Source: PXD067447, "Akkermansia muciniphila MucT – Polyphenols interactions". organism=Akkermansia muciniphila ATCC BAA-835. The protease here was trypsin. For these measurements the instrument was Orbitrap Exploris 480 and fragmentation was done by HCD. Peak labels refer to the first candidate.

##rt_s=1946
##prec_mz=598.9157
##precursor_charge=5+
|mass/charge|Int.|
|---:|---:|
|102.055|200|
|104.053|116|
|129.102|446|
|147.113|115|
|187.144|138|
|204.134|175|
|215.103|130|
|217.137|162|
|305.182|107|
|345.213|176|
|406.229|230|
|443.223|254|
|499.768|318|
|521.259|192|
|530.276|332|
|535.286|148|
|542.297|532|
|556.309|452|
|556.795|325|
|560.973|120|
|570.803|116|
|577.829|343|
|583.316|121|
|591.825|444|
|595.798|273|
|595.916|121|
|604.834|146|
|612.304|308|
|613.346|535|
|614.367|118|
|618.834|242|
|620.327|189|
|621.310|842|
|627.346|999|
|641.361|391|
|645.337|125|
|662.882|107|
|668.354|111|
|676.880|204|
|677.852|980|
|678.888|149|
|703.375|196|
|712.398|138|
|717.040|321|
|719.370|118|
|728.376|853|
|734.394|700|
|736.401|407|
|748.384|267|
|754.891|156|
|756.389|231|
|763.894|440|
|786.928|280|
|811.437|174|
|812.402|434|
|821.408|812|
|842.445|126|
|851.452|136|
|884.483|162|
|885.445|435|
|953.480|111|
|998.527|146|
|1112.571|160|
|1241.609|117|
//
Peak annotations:
y1 +K	147.113
y3 +PT	345.213
y11++	614.367
y12++ +E	678.888
y13++ +D	736.401
y14++ +T	786.928
y15++ +E	851.452
b9++	530.276
b10++ +M	595.798
b11++ +V	645.337
y1-H2O	129.102
y15-H2O++	842.445
imm E	102.055
imm M	104.053
Candidates:
* KEFKNPSLDMVETDEEAVVKDLKPTK (high)
Error: +3.4 ppm
Share of listed intensity explained: 16%
Bond coverage: 9 of 25
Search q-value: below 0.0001
Protein: Uncharacterized protein (Amuc_1099, B2UR40)
Taxon: Akkermansia muciniphila
Precursor neutral mass: 2989.542 Da
Order taken from the database: K1-D9, E16-K23, P24-T25
Likely interfering peptide: KGQEVVDKNIAAVDATLENLHQVDTTGK (5+, m/z 599.52): y2 204.134, y3 305.182, y4 406.229, b4 443.223, y5 521.259, b5 542.297, y6 620.327, b6 641.361, y7 748.384, b7 756.389, b8 884.483, y8 885.445, b9 998.527, y10 1112.571, y11 1241.609